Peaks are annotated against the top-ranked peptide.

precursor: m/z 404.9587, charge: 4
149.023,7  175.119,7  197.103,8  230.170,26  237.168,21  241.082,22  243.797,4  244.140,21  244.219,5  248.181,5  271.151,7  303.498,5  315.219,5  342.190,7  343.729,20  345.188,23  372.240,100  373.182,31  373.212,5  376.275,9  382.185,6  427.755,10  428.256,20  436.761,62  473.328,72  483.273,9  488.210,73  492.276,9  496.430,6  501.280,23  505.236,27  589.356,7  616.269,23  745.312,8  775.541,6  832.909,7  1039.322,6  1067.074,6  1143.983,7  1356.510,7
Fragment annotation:
| m/z | ion |
|---|---|
| 230.17 | tag ion |
| 237.17 | y2++ |
| 244.14 | b2 |
| 271.15 | internal-GGR |
| 315.22 | y3++ |
| 343.73 | y4++ |
| 345.19 | a3 |
| 372.24 | y5++ |
| 373.18 | b3 |
| 376.28 | y1 |
| 427.76 | y6-H2O++ |
| 436.76 | y6++ |
| 473.33 | y2 |
| 488.21 | b4 |
| 492.28 | y7-H2O++ |
| 501.28 | y7++ |
| 616.27 | b5 |
| 745.31 | b6 |
Ranking:
- RSEDQEEGGRPK(+229.16) [0.99]
Elemental formula: C62[13C]4H110N21[15N]O25; Calculated monoisotopic mass: 1615.8117 Da; Precursor error: -3.7 ppm; Backbone bonds with an ion: 10 of 11; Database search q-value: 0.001; Source protein: E3 ubiquitin-protein ligase ZNF598 (ZNF598, Q86UK7); Organism: Homo sapiens; Precursor neutral mass: 1615.806 Da

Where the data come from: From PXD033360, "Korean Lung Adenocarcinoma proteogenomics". The specimen is from Homo sapiens. Conditions of this sample: material: lung tissue; clinical group: never-smoker lung adenocarcinoma without EGFR or ALK alteration; extract: tryptic peptides, high-pH reversed-phase fraction, global proteome; fraction: 20. The proteins were cleaved with trypsin. The instrument was Q Exactive, and the fragmentation method was HCD.